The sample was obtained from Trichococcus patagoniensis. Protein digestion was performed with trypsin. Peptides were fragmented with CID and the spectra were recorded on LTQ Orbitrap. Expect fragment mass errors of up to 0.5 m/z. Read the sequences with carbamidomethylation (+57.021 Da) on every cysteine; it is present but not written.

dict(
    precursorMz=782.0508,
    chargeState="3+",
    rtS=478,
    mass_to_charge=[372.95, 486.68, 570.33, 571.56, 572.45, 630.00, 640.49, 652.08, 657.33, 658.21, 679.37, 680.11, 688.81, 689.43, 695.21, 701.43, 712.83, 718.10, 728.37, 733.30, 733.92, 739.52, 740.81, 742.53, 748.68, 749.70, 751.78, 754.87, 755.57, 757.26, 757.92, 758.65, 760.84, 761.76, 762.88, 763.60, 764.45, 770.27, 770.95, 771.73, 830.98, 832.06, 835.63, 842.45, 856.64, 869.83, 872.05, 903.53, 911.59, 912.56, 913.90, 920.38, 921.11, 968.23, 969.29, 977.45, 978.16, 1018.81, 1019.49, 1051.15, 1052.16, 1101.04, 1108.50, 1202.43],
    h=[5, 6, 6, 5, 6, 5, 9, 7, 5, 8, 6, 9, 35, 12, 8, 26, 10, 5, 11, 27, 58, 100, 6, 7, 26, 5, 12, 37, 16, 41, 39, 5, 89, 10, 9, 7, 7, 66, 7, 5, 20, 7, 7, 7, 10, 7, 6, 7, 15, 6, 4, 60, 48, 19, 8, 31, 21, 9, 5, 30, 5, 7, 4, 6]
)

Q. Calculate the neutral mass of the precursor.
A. A neutral mass of 2343.131 Da follows from (m/z − 1.00728) × 3.

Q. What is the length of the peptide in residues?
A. Residue count: 23.

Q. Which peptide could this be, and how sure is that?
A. GSVM(+15.99)NPNDHPHGGGEGKSPIGRK
Probability correct: 99%

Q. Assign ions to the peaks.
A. 920.38 = y18++, 757.26 = y15++, 688.81 = y14++, 977.45 = y19++, 1051.15 = y20++, 701.43 = y20+++, 748.68 = y15-H2O++, 968.23 = b9, 911.59 = y18-H2O++, 751.78 = b15++, 640.49 = y13++, 680.11 = y14-H2O++, 969.29 = b9 iso1, 842.45 = y8, 1202.43 = b11, 570.33 = y5, 872.05 = y17++, 657.33 = y6

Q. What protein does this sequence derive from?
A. Large ribosomal subunit protein uL2 (rplB, A0A2T5IPC1), residues 222 to 244.

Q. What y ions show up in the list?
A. y5, y6, y8, y13, y14, y15, y17, y18, y19 and y20.